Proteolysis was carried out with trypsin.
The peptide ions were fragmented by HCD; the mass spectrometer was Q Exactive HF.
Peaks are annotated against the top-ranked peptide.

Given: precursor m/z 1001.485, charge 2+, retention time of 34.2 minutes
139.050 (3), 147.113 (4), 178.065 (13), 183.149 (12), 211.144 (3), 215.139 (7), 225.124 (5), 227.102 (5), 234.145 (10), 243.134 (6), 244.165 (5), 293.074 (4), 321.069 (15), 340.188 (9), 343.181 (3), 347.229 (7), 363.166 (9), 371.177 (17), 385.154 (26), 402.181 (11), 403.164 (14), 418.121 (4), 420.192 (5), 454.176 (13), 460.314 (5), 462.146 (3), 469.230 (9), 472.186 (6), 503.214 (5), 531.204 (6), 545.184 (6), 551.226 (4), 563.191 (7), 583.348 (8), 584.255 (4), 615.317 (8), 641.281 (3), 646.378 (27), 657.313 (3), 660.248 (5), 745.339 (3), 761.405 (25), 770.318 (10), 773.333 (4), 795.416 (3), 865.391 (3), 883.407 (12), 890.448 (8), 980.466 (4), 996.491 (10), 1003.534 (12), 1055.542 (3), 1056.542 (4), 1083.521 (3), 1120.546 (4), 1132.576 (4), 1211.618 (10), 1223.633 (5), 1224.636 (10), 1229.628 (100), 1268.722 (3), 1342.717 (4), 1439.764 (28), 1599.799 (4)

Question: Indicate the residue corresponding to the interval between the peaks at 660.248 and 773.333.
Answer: The gap equals 113.085 and corresponds to leucine or isoleucine (L/I), which has a residue mass of 113.084.

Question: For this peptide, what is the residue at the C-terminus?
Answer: Lysine [K].

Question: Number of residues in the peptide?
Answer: A total of 17 residues.

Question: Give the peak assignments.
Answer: 147.113 y1; 234.145 y2; 347.229 y3; 460.314 y4; 646.378 y6; 761.405 y7; 890.448 y8; 1003.534 y9; 1132.576 y10; 1229.628 y11; 615.317 y11++; 1342.717 y12; 1439.764 y13; 1599.799 y14; 243.134 b2; 403.164 b3; 563.191 b4; 660.248 b5; 773.333 b6; 1211.618 y11-H2O; 225.124 b2-H2O; 385.154 b3-H2O; 545.184 b4-H2O; 215.139 a2; 745.339 a6; 183.149 internal PI-CO; 211.144 internal PI; 227.102 internal PE; 293.074 internal C(+57.02)C(+57.02)-CO; 321.069 internal C(+57.02)C(+57.02); 340.188 internal IPE; 371.177 internal C(+57.02)PI; 418.121 internal C(+57.02)C(+57.02)P; 469.230 internal PELE; 531.204 internal LC(+57.02)C(+57.02)P; 584.255 internal PELEN(+0.98); 641.281 internal PELEN(+0.98)G

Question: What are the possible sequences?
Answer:
* ELC(+57.02)C(+57.02)PIPELEN(+0.98)GEIISK [99%]

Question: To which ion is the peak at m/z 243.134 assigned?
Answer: m/z 243.134, ion b2, the first 2 residues (EL), charge 1+.

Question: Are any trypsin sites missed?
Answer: Missed cleavages: none.